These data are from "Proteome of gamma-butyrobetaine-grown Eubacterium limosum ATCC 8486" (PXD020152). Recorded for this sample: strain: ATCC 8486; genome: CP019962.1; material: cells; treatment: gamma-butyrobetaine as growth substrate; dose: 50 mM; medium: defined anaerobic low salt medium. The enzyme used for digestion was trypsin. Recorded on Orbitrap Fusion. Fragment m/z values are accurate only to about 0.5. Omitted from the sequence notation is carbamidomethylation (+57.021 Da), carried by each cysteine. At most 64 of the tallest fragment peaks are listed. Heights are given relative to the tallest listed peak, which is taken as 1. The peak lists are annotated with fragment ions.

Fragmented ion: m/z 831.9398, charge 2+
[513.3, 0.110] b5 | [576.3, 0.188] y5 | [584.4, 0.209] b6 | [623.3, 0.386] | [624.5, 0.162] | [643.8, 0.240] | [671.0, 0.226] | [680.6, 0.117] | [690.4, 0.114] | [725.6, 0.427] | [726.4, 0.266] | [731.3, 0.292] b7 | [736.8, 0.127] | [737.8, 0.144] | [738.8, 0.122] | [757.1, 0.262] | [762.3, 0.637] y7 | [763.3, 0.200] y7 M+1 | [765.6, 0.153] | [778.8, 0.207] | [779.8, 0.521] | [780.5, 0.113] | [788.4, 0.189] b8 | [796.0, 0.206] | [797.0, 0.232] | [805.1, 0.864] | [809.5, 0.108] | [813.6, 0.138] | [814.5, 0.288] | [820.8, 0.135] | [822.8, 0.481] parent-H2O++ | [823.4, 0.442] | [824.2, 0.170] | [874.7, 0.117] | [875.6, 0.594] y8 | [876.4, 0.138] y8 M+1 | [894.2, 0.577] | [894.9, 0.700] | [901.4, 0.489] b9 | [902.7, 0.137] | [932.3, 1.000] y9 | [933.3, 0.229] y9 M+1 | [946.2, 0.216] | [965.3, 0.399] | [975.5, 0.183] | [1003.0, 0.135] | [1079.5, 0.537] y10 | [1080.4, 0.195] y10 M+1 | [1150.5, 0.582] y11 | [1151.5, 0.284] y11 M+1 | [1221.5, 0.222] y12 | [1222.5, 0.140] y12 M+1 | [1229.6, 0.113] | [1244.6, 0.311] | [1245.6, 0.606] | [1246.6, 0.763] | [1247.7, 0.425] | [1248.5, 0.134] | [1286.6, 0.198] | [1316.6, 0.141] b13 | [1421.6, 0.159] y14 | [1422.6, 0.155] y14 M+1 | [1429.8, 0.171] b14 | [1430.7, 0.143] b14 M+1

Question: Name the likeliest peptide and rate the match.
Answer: KLAEAAFGIGENDISK, probability 99%

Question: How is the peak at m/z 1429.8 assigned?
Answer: The ion b14 accounts for m/z 1429.8: the first 14 residues (KLAEAAFGIGENDI), charge 1+.

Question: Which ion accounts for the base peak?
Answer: The annotation at m/z 932.3 is y9, which stands for the last 9 residues (GIGENDISK), charge 1+.

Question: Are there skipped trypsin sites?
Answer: 1, on the C-terminal side of K1.